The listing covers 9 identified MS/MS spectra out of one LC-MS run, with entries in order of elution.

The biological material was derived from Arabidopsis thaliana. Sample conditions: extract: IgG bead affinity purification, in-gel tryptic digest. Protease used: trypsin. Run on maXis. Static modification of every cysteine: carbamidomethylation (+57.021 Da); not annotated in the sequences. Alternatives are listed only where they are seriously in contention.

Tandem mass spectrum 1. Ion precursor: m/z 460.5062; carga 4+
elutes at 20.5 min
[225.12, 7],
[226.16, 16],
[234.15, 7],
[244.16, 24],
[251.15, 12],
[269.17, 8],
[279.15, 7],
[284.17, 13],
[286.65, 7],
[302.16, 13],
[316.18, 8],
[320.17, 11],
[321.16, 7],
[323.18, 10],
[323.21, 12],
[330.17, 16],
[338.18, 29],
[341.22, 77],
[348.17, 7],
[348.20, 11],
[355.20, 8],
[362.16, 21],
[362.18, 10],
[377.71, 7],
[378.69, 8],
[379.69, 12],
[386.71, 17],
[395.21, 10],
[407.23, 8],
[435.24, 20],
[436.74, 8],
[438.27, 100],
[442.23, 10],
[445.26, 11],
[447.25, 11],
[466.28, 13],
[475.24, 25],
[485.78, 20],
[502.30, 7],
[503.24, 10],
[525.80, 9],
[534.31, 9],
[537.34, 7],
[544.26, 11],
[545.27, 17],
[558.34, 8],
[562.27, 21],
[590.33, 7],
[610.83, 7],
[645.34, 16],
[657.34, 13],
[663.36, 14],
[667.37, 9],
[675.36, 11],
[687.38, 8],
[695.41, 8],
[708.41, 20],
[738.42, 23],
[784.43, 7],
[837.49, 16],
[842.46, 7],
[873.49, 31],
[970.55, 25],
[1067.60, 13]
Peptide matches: {"ISHHLSPPPPIHLEHK": "confident"}
Interpreted peaks:
[225.12, 7] n/a,
[226.16, 16] n/a,
[234.15, 7] n/a,
[244.16, 24] n/a,
[251.15, 12] n/a,
[269.17, 8] n/a,
[279.15, 7] n/a,
[284.17, 13] y2,
[286.65, 7] n/a,
[302.16, 13] n/a,
[316.18, 8] n/a,
[320.17, 11] b3-H2O,
[321.16, 7] n/a,
[323.18, 10] y5-H2O++,
[323.21, 12] n/a,
[330.17, 16] n/a,
[338.18, 29] b3,
[341.22, 77] n/a,
[348.17, 7] n/a,
[348.20, 11] int. PIH,
[355.20, 8] b10+++,
[362.16, 21] int. SHH,
[362.18, 10] n/a,
[377.71, 7] b7-H2O++,
[378.69, 8] n/a,
[379.69, 12] n/a,
[386.71, 17] b7++,
[395.21, 10] n/a,
[407.23, 8] n/a,
[435.24, 20] b8++,
[436.74, 8] n/a,
[438.27, 100] n/a,
[442.23, 10] n/a,
[445.26, 11] int. PPIH,
[447.25, 11] a4,
[466.28, 13] n/a,
[475.24, 25] b4,
[485.78, 20] y8++,
[502.30, 7] int. PPPPI,
[503.24, 10] n/a,
[525.80, 9] n/a,
[534.31, 9] n/a,
[537.34, 7] n/a,
[544.26, 11] n/a,
[545.27, 17] n/a,
[558.34, 8] int. PPIHL,
[562.27, 21] n/a,
[590.33, 7] int. PIHLE,
[610.83, 7] n/a,
[645.34, 16] y5-H2O,
[657.34, 13] b6-H2O,
[663.36, 14] y5,
[667.37, 9] n/a,
[675.36, 11] b6,
[687.38, 8] int. PPIHLE,
[695.41, 8] n/a,
[708.41, 20] n/a,
[738.42, 23] n/a,
[784.43, 7] n/a,
[837.49, 16] n/a,
[842.46, 7] n/a,
[873.49, 31] y7,
[970.55, 25] y8,
[1067.60, 13] y9

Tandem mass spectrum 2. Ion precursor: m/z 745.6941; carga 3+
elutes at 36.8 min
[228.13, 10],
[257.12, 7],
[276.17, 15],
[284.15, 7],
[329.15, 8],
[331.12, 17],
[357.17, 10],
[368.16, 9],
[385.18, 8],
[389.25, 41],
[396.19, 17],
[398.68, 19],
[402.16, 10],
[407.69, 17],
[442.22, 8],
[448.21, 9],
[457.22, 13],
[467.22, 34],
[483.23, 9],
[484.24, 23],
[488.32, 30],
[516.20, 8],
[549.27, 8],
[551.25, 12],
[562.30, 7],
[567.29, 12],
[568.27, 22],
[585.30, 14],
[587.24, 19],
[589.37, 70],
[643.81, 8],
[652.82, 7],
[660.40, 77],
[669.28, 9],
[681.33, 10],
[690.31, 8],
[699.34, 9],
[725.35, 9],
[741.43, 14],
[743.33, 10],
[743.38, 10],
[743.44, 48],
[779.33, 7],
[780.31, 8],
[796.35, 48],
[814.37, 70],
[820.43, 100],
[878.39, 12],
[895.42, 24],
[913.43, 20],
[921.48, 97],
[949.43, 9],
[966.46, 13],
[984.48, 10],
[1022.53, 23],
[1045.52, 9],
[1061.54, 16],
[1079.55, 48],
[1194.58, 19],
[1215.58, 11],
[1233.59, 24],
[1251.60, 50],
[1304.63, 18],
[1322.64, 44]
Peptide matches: {"QVANATNDVAGDGTTCATVLTR": "confident"}
Interpreted peaks:
[228.13, 10] b2,
[257.12, 7] int. ANA,
[276.17, 15] y2,
[284.15, 7] n/a,
[329.15, 8] int. NDV,
[331.12, 17] int. TND,
[357.17, 10] n/a,
[368.16, 9] n/a,
[385.18, 8] n/a,
[389.25, 41] y3,
[396.19, 17] b4-NH3,
[398.68, 19] n/a,
[402.16, 10] int. ATND,
[407.69, 17] n/a,
[442.22, 8] n/a,
[448.21, 9] n/a,
[457.22, 13] n/a,
[467.22, 34] b5-NH3,
[483.23, 9] n/a,
[484.24, 23] n/a,
[488.32, 30] y4,
[516.20, 8] n/a,
[549.27, 8] n/a,
[551.25, 12] n/a,
[562.30, 7] n/a,
[567.29, 12] b6-H2O,
[568.27, 22] b6-NH3,
[585.30, 14] b6,
[587.24, 19] n/a,
[589.37, 70] y5,
[643.81, 8] n/a,
[652.82, 7] y13-H2O++,
[660.40, 77] y6,
[669.28, 9] n/a,
[681.33, 10] b7-H2O,
[690.31, 8] n/a,
[699.34, 9] b7,
[725.35, 9] n/a,
[741.43, 14] n/a,
[743.33, 10] n/a,
[743.38, 10] n/a,
[743.44, 48] n/a,
[779.33, 7] n/a,
[780.31, 8] n/a,
[796.35, 48] b8-H2O,
[814.37, 70] b8,
[820.43, 100] y7,
[878.39, 12] n/a,
[895.42, 24] b9-H2O,
[913.43, 20] b9,
[921.48, 97] y8,
[949.43, 9] n/a,
[966.46, 13] b10-H2O,
[984.48, 10] b10,
[1022.53, 23] y9,
[1045.52, 9] n/a,
[1061.54, 16] y10-H2O,
[1079.55, 48] y10,
[1194.58, 19] y11,
[1215.58, 11] n/a,
[1233.59, 24] y12-H2O,
[1251.60, 50] y12,
[1304.63, 18] y13-H2O,
[1322.64, 44] y13

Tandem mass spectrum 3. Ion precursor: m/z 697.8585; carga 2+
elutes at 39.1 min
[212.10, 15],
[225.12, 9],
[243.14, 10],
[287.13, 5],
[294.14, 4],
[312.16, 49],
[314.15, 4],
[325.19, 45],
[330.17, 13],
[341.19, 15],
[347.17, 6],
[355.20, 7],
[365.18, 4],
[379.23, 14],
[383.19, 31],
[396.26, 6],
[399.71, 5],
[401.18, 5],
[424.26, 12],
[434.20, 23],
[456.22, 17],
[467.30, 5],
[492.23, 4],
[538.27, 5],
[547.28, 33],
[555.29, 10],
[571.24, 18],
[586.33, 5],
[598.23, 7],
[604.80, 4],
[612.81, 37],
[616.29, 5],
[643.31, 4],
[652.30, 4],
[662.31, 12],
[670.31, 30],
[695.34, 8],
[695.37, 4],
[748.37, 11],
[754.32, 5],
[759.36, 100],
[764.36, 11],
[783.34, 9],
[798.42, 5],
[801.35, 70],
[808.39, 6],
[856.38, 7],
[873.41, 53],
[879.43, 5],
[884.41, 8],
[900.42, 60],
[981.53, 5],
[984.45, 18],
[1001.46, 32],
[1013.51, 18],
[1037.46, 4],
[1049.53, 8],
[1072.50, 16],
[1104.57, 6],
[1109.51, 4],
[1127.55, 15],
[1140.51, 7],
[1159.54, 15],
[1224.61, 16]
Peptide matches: {"GIPNLVMVDDHGK": "confident"}
Interpreted peaks:
[212.10, 15] n/a,
[225.12, 9] n/a,
[243.14, 10] n/a,
[287.13, 5] n/a,
[294.14, 4] n/a,
[312.16, 49] n/a,
[314.15, 4] n/a,
[325.19, 45] int. IPN,
[330.17, 13] n/a,
[341.19, 15] y3,
[347.17, 6] n/a,
[355.20, 7] n/a,
[365.18, 4] b4-NH3,
[379.23, 14] n/a,
[383.19, 31] n/a,
[396.26, 6] n/a,
[399.71, 5] n/a,
[401.18, 5] y7++,
[424.26, 12] int. PNLV,
[434.20, 23] n/a,
[456.22, 17] y4,
[467.30, 5] n/a,
[492.23, 4] n/a,
[538.27, 5] n/a,
[547.28, 33] n/a,
[555.29, 10] int. PNLVM,
[571.24, 18] y5,
[586.33, 5] n/a,
[598.23, 7] n/a,
[604.80, 4] n/a,
[612.81, 37] y11++,
[616.29, 5] b12-NH3++,
[643.31, 4] n/a,
[652.30, 4] y6-H2O,
[662.31, 12] n/a,
[670.31, 30] y6,
[695.34, 8] n/a,
[695.37, 4] n/a,
[748.37, 11] n/a,
[754.32, 5] n/a,
[759.36, 100] n/a,
[764.36, 11] n/a,
[783.34, 9] y7-H2O,
[798.42, 5] n/a,
[801.35, 70] y7,
[808.39, 6] n/a,
[856.38, 7] n/a,
[873.41, 53] n/a,
[879.43, 5] n/a,
[884.41, 8] n/a,
[900.42, 60] y8,
[981.53, 5] n/a,
[984.45, 18] n/a,
[1001.46, 32] n/a,
[1013.51, 18] y9,
[1037.46, 4] n/a,
[1049.53, 8] n/a,
[1072.50, 16] n/a,
[1104.57, 6] n/a,
[1109.51, 4] n/a,
[1127.55, 15] y10,
[1140.51, 7] n/a,
[1159.54, 15] n/a,
[1224.61, 16] y11

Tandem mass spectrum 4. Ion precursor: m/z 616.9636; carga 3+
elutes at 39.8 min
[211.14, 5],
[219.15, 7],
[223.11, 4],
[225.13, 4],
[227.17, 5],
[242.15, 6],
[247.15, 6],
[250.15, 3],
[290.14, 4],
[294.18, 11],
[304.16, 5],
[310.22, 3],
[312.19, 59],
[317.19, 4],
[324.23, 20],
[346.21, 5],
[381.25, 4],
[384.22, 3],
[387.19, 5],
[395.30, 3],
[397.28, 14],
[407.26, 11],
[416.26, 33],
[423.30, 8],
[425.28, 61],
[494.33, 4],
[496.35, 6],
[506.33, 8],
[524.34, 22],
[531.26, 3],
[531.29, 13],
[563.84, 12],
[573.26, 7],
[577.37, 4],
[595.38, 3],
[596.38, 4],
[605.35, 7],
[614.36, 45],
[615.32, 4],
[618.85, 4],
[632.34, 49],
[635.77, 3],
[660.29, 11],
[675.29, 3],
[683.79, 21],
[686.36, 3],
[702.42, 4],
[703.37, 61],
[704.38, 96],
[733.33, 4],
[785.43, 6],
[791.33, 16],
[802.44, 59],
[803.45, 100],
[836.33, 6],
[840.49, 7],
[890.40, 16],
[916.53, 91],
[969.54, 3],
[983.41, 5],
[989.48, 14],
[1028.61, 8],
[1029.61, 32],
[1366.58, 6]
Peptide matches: {"LQAAVPTGGAFYMHDDR": "fairly confident"}
Interpreted peaks:
[211.14, 5] n/a,
[219.15, 7] n/a,
[223.11, 4] n/a,
[225.13, 4] b2-NH3,
[227.17, 5] n/a,
[242.15, 6] b2,
[247.15, 6] n/a,
[250.15, 3] n/a,
[290.14, 4] y2,
[294.18, 11] n/a,
[304.16, 5] n/a,
[310.22, 3] n/a,
[312.19, 59] n/a,
[317.19, 4] n/a,
[324.23, 20] n/a,
[346.21, 5] n/a,
[381.25, 4] n/a,
[384.22, 3] b4,
[387.19, 5] n/a,
[395.30, 3] n/a,
[397.28, 14] n/a,
[407.26, 11] n/a,
[416.26, 33] n/a,
[423.30, 8] n/a,
[425.28, 61] n/a,
[494.33, 4] n/a,
[496.35, 6] n/a,
[506.33, 8] n/a,
[524.34, 22] n/a,
[531.26, 3] n/a,
[531.29, 13] n/a,
[563.84, 12] n/a,
[573.26, 7] n/a,
[577.37, 4] n/a,
[595.38, 3] n/a,
[596.38, 4] n/a,
[605.35, 7] n/a,
[614.36, 45] n/a,
[615.32, 4] n/a,
[618.85, 4] n/a,
[632.34, 49] n/a,
[635.77, 3] n/a,
[660.29, 11] n/a,
[675.29, 3] y12-NH3++,
[683.79, 21] y12++,
[686.36, 3] n/a,
[702.42, 4] n/a,
[703.37, 61] n/a,
[704.38, 96] n/a,
[733.33, 4] y13++,
[785.43, 6] n/a,
[791.33, 16] n/a,
[802.44, 59] n/a,
[803.45, 100] n/a,
[836.33, 6] y6,
[840.49, 7] n/a,
[890.40, 16] n/a,
[916.53, 91] n/a,
[969.54, 3] n/a,
[983.41, 5] y7,
[989.48, 14] n/a,
[1028.61, 8] n/a,
[1029.61, 32] n/a,
[1366.58, 6] y12

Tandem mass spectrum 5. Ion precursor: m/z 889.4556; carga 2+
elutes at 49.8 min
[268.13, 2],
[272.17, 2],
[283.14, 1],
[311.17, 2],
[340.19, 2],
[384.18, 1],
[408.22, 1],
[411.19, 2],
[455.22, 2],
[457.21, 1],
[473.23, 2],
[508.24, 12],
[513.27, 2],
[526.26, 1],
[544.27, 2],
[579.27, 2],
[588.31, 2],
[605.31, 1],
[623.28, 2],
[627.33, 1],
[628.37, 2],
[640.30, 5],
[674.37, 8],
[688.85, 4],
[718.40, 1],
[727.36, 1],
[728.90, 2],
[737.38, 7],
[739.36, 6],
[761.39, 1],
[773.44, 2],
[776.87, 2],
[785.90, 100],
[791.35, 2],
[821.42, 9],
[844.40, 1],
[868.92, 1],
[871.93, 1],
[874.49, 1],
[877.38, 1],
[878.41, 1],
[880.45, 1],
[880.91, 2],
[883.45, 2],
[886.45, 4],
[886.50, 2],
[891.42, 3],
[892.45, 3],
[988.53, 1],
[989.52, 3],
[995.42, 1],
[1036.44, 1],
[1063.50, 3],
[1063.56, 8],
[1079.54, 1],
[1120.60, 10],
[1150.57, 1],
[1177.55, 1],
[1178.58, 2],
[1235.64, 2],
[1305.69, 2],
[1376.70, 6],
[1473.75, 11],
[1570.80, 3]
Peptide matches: {"GATATAANPFFTPAEIAK": "fairly confident"}
Interpreted peaks:
[268.13, 2] n/a,
[272.17, 2] n/a,
[283.14, 1] b4-H2O,
[311.17, 2] n/a,
[340.19, 2] n/a,
[384.18, 1] b5-H2O,
[408.22, 1] n/a,
[411.19, 2] n/a,
[455.22, 2] b6-H2O,
[457.21, 1] n/a,
[473.23, 2] b6,
[508.24, 12] n/a,
[513.27, 2] n/a,
[526.26, 1] b7-H2O,
[544.27, 2] b7,
[579.27, 2] n/a,
[588.31, 2] n/a,
[605.31, 1] n/a,
[623.28, 2] n/a,
[627.33, 1] n/a,
[628.37, 2] y6,
[640.30, 5] b8-H2O,
[674.37, 8] n/a,
[688.85, 4] y13++,
[718.40, 1] n/a,
[727.36, 1] n/a,
[728.90, 2] n/a,
[737.38, 7] n/a,
[739.36, 6] n/a,
[761.39, 1] n/a,
[773.44, 2] n/a,
[776.87, 2] n/a,
[785.90, 100] n/a,
[791.35, 2] n/a,
[821.42, 9] n/a,
[844.40, 1] n/a,
[868.92, 1] n/a,
[871.93, 1] n/a,
[874.49, 1] n/a,
[877.38, 1] n/a,
[878.41, 1] n/a,
[880.45, 1] prec-H2O++,
[880.91, 2] n/a,
[883.45, 2] n/a,
[886.45, 4] n/a,
[886.50, 2] n/a,
[891.42, 3] n/a,
[892.45, 3] n/a,
[988.53, 1] n/a,
[989.52, 3] n/a,
[995.42, 1] n/a,
[1036.44, 1] n/a,
[1063.50, 3] n/a,
[1063.56, 8] n/a,
[1079.54, 1] n/a,
[1120.60, 10] y10,
[1150.57, 1] b12,
[1177.55, 1] n/a,
[1178.58, 2] n/a,
[1235.64, 2] n/a,
[1305.69, 2] y12,
[1376.70, 6] y13,
[1473.75, 11] n/a,
[1570.80, 3] n/a
Likely also present: VCNSCFEGDSFGTDVNTVPSTIEK, charge 3, m/z 888.39; its peaks: y6 674.37, y7 773.44, y8 874.49, y9 988.53

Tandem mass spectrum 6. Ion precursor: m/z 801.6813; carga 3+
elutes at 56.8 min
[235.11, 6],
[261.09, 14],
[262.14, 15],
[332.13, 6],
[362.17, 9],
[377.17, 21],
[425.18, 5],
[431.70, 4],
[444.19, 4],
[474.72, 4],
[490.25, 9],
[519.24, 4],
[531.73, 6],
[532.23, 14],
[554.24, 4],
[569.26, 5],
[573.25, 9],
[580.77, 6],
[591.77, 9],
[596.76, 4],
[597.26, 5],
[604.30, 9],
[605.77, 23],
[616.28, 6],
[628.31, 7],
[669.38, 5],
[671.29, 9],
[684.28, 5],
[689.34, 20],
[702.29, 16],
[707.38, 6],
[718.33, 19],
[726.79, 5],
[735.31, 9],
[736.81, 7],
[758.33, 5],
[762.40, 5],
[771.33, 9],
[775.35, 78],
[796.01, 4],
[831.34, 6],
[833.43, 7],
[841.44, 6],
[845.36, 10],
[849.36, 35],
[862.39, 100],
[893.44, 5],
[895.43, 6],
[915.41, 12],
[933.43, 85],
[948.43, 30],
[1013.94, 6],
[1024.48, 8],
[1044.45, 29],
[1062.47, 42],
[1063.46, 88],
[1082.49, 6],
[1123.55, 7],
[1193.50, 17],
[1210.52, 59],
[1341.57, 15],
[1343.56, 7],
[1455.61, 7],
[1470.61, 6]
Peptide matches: {"KEEADEFVDFMEASGNNLDDK": "confident"}
Interpreted peaks:
[235.11, 6] n/a,
[261.09, 14] int. ME,
[262.14, 15] y2,
[332.13, 6] int. MEA,
[362.17, 9] int. FVD,
[377.17, 21] y3,
[425.18, 5] b7++,
[431.70, 4] y8++,
[444.19, 4] n/a,
[474.72, 4] b8++,
[490.25, 9] y4,
[519.24, 4] n/a,
[531.73, 6] y10++,
[532.23, 14] b9++,
[554.24, 4] n/a,
[569.26, 5] n/a,
[573.25, 9] b5,
[580.77, 6] n/a,
[591.77, 9] n/a,
[596.76, 4] b10-H2O++,
[597.26, 5] y11++,
[604.30, 9] y5,
[605.77, 23] b10++,
[616.28, 6] n/a,
[628.31, 7] n/a,
[669.38, 5] n/a,
[671.29, 9] b11++,
[684.28, 5] b6-H2O,
[689.34, 20] n/a,
[702.29, 16] b6,
[707.38, 6] n/a,
[718.33, 19] y6,
[726.79, 5] b12-H2O++,
[735.31, 9] n/a,
[736.81, 7] n/a,
[758.33, 5] y7-NH3,
[762.40, 5] n/a,
[771.33, 9] b13++,
[775.35, 78] y7,
[796.01, 4] prec-NH3+++,
[831.34, 6] n/a,
[833.43, 7] n/a,
[841.44, 6] n/a,
[845.36, 10] y8-NH3,
[849.36, 35] b7,
[862.39, 100] y8,
[893.44, 5] n/a,
[895.43, 6] n/a,
[915.41, 12] y9-H2O,
[933.43, 85] y9,
[948.43, 30] b8,
[1013.94, 6] b18++,
[1024.48, 8] n/a,
[1044.45, 29] y10-H2O,
[1062.47, 42] y10,
[1063.46, 88] b9,
[1082.49, 6] n/a,
[1123.55, 7] n/a,
[1193.50, 17] y11,
[1210.52, 59] b10,
[1341.57, 15] b11,
[1343.56, 7] n/a,
[1455.61, 7] y13,
[1470.61, 6] b12

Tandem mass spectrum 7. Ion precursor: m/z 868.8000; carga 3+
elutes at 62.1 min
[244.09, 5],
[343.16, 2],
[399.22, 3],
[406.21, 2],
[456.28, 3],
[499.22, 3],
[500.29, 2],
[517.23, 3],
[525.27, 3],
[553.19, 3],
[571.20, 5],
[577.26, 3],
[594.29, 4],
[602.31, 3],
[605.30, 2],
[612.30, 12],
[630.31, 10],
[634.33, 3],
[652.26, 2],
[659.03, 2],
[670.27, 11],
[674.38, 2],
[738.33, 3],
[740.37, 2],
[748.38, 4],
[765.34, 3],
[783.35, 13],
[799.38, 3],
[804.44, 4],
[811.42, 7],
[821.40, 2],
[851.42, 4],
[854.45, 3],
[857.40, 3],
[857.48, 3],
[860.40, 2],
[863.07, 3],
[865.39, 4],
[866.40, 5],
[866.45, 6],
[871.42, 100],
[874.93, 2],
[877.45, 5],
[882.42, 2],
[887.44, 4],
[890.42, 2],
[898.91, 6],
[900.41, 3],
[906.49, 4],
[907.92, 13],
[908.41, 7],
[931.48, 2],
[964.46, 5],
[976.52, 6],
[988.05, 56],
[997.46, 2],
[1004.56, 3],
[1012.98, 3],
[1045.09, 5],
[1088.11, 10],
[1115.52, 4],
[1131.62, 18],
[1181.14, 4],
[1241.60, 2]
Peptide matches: {"GGEVSSIPYGMIVWSTGIGTRPVIK": "fairly confident"}
Interpreted peaks:
[244.09, 5] b3,
[343.16, 2] b4,
[399.22, 3] n/a,
[406.21, 2] n/a,
[456.28, 3] n/a,
[499.22, 3] b6-H2O,
[500.29, 2] n/a,
[517.23, 3] n/a,
[525.27, 3] n/a,
[553.19, 3] n/a,
[571.20, 5] n/a,
[577.26, 3] n/a,
[594.29, 4] n/a,
[602.31, 3] a7,
[605.30, 2] n/a,
[612.30, 12] b7-H2O,
[630.31, 10] b7,
[634.33, 3] n/a,
[652.26, 2] n/a,
[659.03, 2] n/a,
[670.27, 11] n/a,
[674.38, 2] n/a,
[738.33, 3] n/a,
[740.37, 2] n/a,
[748.38, 4] n/a,
[765.34, 3] n/a,
[783.35, 13] n/a,
[799.38, 3] n/a,
[804.44, 4] n/a,
[811.42, 7] n/a,
[821.40, 2] n/a,
[851.42, 4] n/a,
[854.45, 3] n/a,
[857.40, 3] n/a,
[857.48, 3] n/a,
[860.40, 2] n/a,
[863.07, 3] n/a,
[865.39, 4] n/a,
[866.40, 5] n/a,
[866.45, 6] n/a,
[871.42, 100] n/a,
[874.93, 2] n/a,
[877.45, 5] n/a,
[882.42, 2] n/a,
[887.44, 4] n/a,
[890.42, 2] b9,
[898.91, 6] n/a,
[900.41, 3] n/a,
[906.49, 4] n/a,
[907.92, 13] n/a,
[908.41, 7] n/a,
[931.48, 2] n/a,
[964.46, 5] n/a,
[976.52, 6] n/a,
[988.05, 56] y18++,
[997.46, 2] n/a,
[1004.56, 3] n/a,
[1012.98, 3] n/a,
[1045.09, 5] n/a,
[1088.11, 10] y20++,
[1115.52, 4] n/a,
[1131.62, 18] y21++,
[1181.14, 4] y22++,
[1241.60, 2] n/a

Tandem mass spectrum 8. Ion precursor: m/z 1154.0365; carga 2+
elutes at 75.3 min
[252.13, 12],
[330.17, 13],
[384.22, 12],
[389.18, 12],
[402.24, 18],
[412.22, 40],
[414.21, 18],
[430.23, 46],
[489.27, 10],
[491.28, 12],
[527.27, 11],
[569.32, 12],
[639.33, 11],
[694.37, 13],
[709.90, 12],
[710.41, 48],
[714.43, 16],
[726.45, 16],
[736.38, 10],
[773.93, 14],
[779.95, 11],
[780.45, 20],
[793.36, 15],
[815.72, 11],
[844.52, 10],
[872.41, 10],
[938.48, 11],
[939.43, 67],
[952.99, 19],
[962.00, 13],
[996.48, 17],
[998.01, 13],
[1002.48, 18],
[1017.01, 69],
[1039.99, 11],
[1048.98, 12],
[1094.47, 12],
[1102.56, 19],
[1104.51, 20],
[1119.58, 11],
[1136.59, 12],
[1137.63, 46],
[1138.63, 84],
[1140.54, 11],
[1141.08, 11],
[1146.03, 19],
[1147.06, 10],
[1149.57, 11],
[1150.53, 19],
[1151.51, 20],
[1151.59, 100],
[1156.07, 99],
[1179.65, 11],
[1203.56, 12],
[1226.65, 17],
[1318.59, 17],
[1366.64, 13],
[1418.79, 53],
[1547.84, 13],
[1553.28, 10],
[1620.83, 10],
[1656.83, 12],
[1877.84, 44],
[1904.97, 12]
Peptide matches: {"GATSLPFWEDVYGFDMSSIGK": "fairly confident"}
Interpreted peaks:
[252.13, 12] n/a,
[330.17, 13] n/a,
[384.22, 12] n/a,
[389.18, 12] n/a,
[402.24, 18] a5,
[412.22, 40] b5-H2O,
[414.21, 18] n/a,
[430.23, 46] b5,
[489.27, 10] n/a,
[491.28, 12] y5,
[527.27, 11] n/a,
[569.32, 12] n/a,
[639.33, 11] n/a,
[694.37, 13] n/a,
[709.90, 12] n/a,
[710.41, 48] n/a,
[714.43, 16] n/a,
[726.45, 16] n/a,
[736.38, 10] n/a,
[773.93, 14] n/a,
[779.95, 11] n/a,
[780.45, 20] n/a,
[793.36, 15] n/a,
[815.72, 11] n/a,
[844.52, 10] n/a,
[872.41, 10] n/a,
[938.48, 11] n/a,
[939.43, 67] y16++,
[952.99, 19] n/a,
[962.00, 13] n/a,
[996.48, 17] n/a,
[998.01, 13] n/a,
[1002.48, 18] n/a,
[1017.01, 69] n/a,
[1039.99, 11] n/a,
[1048.98, 12] n/a,
[1094.47, 12] n/a,
[1102.56, 19] n/a,
[1104.51, 20] b10,
[1119.58, 11] n/a,
[1136.59, 12] n/a,
[1137.63, 46] n/a,
[1138.63, 84] n/a,
[1140.54, 11] n/a,
[1141.08, 11] n/a,
[1146.03, 19] n/a,
[1147.06, 10] n/a,
[1149.57, 11] n/a,
[1150.53, 19] n/a,
[1151.51, 20] n/a,
[1151.59, 100] n/a,
[1156.07, 99] n/a,
[1179.65, 11] n/a,
[1203.56, 12] b11,
[1226.65, 17] n/a,
[1318.59, 17] y12,
[1366.64, 13] b12,
[1418.79, 53] n/a,
[1547.84, 13] n/a,
[1553.28, 10] n/a,
[1620.83, 10] n/a,
[1656.83, 12] n/a,
[1877.84, 44] y16,
[1904.97, 12] n/a

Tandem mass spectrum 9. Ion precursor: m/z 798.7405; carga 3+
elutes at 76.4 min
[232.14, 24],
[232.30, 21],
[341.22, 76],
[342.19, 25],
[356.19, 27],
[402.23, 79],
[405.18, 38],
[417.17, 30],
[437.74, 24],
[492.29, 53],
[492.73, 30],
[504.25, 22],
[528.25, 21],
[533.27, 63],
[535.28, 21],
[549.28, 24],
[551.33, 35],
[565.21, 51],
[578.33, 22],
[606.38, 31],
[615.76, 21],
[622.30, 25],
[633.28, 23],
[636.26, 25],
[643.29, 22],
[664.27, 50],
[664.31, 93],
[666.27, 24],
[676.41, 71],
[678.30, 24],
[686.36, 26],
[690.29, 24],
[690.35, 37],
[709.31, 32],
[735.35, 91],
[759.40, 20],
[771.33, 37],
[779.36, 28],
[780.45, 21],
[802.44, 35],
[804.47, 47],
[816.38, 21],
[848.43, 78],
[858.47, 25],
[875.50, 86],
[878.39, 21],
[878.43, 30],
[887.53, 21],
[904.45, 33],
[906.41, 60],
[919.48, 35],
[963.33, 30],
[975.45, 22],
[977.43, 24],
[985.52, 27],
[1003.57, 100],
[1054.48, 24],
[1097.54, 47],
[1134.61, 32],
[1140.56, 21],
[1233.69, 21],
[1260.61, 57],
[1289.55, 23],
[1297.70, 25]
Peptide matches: {"VAALTNDPSDIYMQAQALFLGR": "fairly confident"}
Interpreted peaks:
[232.14, 24] y2,
[232.30, 21] n/a,
[341.22, 76] n/a,
[342.19, 25] n/a,
[356.19, 27] n/a,
[402.23, 79] n/a,
[405.18, 38] n/a,
[417.17, 30] n/a,
[437.74, 24] n/a,
[492.29, 53] y4,
[492.73, 30] n/a,
[504.25, 22] n/a,
[528.25, 21] n/a,
[533.27, 63] n/a,
[535.28, 21] n/a,
[549.28, 24] n/a,
[551.33, 35] n/a,
[565.21, 51] n/a,
[578.33, 22] n/a,
[606.38, 31] n/a,
[615.76, 21] n/a,
[622.30, 25] n/a,
[633.28, 23] n/a,
[636.26, 25] n/a,
[643.29, 22] n/a,
[664.27, 50] n/a,
[664.31, 93] n/a,
[666.27, 24] n/a,
[676.41, 71] y6,
[678.30, 24] n/a,
[686.36, 26] n/a,
[690.29, 24] n/a,
[690.35, 37] n/a,
[709.31, 32] n/a,
[735.35, 91] n/a,
[759.40, 20] n/a,
[771.33, 37] n/a,
[779.36, 28] n/a,
[780.45, 21] n/a,
[802.44, 35] n/a,
[804.47, 47] y7,
[816.38, 21] n/a,
[848.43, 78] n/a,
[858.47, 25] y8-NH3,
[875.50, 86] y8,
[878.39, 21] n/a,
[878.43, 30] n/a,
[887.53, 21] n/a,
[904.45, 33] y16-NH3++,
[906.41, 60] n/a,
[919.48, 35] n/a,
[963.33, 30] n/a,
[975.45, 22] n/a,
[977.43, 24] n/a,
[985.52, 27] n/a,
[1003.57, 100] y9,
[1054.48, 24] n/a,
[1097.54, 47] b11,
[1134.61, 32] y10,
[1140.56, 21] n/a,
[1233.69, 21] n/a,
[1260.61, 57] b12,
[1289.55, 23] n/a,
[1297.70, 25] y11